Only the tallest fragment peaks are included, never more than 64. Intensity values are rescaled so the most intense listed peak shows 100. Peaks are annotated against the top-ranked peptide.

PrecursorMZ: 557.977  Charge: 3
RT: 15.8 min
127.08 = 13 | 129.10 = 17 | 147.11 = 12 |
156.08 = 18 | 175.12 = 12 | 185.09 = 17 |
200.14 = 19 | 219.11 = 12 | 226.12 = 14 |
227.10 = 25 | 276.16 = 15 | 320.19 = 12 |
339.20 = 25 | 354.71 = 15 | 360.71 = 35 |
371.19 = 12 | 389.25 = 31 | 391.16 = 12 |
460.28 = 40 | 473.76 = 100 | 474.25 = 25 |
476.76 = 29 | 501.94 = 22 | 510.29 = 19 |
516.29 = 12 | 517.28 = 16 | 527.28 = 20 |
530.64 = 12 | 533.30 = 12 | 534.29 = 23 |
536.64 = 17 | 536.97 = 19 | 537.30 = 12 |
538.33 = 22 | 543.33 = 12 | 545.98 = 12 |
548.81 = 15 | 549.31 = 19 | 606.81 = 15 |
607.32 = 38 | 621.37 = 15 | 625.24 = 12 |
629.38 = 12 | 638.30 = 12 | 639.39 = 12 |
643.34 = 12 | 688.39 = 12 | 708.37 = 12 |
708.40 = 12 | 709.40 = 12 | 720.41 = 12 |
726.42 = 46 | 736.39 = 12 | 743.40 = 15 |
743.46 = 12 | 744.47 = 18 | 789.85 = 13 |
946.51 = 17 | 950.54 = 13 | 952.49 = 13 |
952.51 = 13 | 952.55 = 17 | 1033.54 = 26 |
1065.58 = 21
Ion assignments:
mz,ion
175.12,y1
276.16,y2
389.25,y3
460.28,y4
607.32,y5
720.41,y6
360.71,y6++
946.51,y8
473.76,y8++
1033.54,y9
200.14,b2
538.33,b5
639.39,b6
320.19,b6++
726.42,b7
952.51,b9
476.76,b9++
1065.58,b10
533.30,b10++
606.81,b11++
621.37,b6-H2O
708.40,b7-H2O
354.71,b7-H2O++
536.64,prec-CH4SO+++
185.09,int(SP)
226.12,int(PQ)
339.20,int(PQL)
536.97,prec-CH4SO+++ iso1
Best candidate: KAPQLTSPELM(ox)ALTR
Probability correct: 99%
Molecular formula: C72H126N20O23S | Share of listed intensity explained: 55% | Backbone bonds with an ion: 10 of 14 | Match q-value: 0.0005

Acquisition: Proteins were digested with trypsin. Ion dissociation was performed by HCD.